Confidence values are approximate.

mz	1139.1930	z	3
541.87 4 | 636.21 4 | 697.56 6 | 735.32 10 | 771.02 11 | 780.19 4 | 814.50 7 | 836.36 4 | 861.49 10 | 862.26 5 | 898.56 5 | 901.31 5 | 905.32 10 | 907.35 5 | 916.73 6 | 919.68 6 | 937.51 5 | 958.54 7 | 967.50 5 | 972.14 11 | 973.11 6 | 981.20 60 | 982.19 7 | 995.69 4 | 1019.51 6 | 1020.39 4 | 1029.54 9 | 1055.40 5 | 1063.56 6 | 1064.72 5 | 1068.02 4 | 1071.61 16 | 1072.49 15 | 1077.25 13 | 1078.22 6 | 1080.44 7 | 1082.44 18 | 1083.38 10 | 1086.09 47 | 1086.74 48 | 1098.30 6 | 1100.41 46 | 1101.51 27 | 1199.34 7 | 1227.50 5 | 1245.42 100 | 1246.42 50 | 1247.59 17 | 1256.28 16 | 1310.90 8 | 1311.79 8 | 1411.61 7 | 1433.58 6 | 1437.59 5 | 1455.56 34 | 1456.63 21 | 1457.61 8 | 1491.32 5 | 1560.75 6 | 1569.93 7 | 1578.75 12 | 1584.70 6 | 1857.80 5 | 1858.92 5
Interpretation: FHVHDVTTYPITFSWEPIPENPEEDSSLE
Confidence in the match: 99%
Formula: C156H219N35O52
Calculated mass: 3414.5568 Da
Explained intensity: 66%
Backbone bonds with an ion: 14 of 28
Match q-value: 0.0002
Taxon: Schizosaccharomyces pombe
Peak identities: 636.21 -> b5; 735.32 -> b6; 771.02 -> b13-H2O^2+; 814.50 -> b14-H2O^2+; 836.36 -> b7; 905.32 -> y8; 937.51 -> b8; 972.14 -> b16-H2O^2+; 981.20 -> b16^2+; 1029.54 -> b17^2+; 1077.25 -> b18-H2O^2+; 1082.44 -> b9-H2O; 1083.38 -> b9-H2O isotope; 1086.09 -> b18^2+; 1100.41 -> b9; 1101.51 -> b9 isotope; 1227.50 -> y11-H2O; 1245.42 -> y11; 1246.42 -> y11 isotope; 1256.28 -> b21^2+; 1411.61 -> b12; 1433.58 -> b24^2+; 1437.59 -> y13-H2O; 1455.56 -> y13; 1456.63 -> y13 isotope; 1491.32 -> b25^2+; 1584.70 -> y14; 1857.80 -> y16; 1858.92 -> y16 isotope

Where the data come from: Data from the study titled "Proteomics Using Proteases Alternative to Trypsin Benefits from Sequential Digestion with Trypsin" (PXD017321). The sample was prepared from Schizosaccharomyces pombe OY26. Sample conditions: strain: oy26; material: whole cell lysate; extract: in-gel digest with GluC. The enzyme used for digestion was Glu-C. Acquisition: CID on LTQ Orbitrap Elite. Fragment m/z values are accurate only to about 0.5.